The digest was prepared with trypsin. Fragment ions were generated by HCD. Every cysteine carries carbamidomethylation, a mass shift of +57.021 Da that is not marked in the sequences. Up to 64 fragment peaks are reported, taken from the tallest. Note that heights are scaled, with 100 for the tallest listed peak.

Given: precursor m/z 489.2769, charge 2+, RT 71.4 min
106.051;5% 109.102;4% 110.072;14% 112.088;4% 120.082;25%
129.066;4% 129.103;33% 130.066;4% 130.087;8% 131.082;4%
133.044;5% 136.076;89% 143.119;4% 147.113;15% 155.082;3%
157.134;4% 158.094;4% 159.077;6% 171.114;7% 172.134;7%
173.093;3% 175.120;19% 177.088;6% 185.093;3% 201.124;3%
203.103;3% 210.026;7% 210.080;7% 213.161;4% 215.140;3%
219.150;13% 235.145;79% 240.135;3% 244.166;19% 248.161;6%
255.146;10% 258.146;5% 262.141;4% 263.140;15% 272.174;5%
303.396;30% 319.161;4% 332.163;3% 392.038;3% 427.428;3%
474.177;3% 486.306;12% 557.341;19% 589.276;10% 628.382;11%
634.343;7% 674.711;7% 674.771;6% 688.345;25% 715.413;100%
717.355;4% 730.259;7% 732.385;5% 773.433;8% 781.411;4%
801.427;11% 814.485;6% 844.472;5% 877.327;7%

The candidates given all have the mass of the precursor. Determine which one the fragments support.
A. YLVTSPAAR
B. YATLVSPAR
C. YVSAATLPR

Final answer: C, YVSAATLPR. How many b and y ions match? 3 for A, 3 for B and 8 for C.

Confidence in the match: 0.99
Peak annotations:
  715.41 y7
  136.08 imm(Y)
  235.15 a2
  175.12 y1
  557.34 y5
  263.14 b2
  486.31 y4
  628.38 y6
  255.15 y2-NH3
  159.08 int. SA
  814.49 y8
  272.17 y2
  258.15 int. VSA
  112.09 imm(R-NH3)
  131.08 int. SA-CO
  158.09 y1-NH3
  332.16 b3-H2O
  155.08 int. AT-H2O
  240.14 int. VSA-H2O
  215.14 int. TL
  173.09 int. AT